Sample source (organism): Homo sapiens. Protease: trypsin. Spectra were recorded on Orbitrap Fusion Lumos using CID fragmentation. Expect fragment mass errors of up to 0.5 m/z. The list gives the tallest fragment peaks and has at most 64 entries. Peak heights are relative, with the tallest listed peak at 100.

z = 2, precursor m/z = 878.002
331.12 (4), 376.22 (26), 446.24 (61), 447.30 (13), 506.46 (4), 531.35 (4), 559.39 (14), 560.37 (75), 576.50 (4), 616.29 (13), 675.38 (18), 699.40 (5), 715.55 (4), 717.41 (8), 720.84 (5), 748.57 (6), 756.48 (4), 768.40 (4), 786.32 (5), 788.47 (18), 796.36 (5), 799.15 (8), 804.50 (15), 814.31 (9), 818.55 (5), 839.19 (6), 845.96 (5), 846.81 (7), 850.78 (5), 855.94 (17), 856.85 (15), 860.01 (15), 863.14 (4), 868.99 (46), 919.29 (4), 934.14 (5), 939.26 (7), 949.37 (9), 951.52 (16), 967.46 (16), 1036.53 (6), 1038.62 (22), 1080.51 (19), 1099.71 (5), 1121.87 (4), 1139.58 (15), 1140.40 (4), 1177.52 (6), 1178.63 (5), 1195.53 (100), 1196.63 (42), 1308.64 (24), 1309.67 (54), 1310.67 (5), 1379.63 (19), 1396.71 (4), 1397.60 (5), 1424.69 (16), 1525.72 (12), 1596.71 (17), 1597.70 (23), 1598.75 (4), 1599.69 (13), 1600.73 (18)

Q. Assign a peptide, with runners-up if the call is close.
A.
1. [TMT6plex]-TDLGTSYLDIAK[TMT6plex] [99%]

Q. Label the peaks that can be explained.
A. 376.22 y1, 447.30 y2, 560.37 y3, 675.38 y4, 788.47 y5, 951.52 y6, 1038.62 y7, 1139.58 y8, 1196.63 y9, 1309.67 y10, 1424.69 y11, 331.12 b1, 446.24 b2, 559.39 b3, 616.29 b4, 717.41 b5, 804.50 b6, 967.46 b7, 1080.51 b8, 1195.53 b9, 1308.64 b10, 1379.63 b11, 699.40 b5-18, 786.32 b6-18, 949.37 b7-18, 1177.52 b9-18, 531.35 a3, 868.99 p-18^2, 1140.40 y8 isotope, 1310.67 y10 isotope

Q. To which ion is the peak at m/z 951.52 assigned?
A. Assignment for m/z 951.52: y6, i.e. the last 6 residues (YLDIAK), charge 1+.

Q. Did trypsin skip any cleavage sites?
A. None present.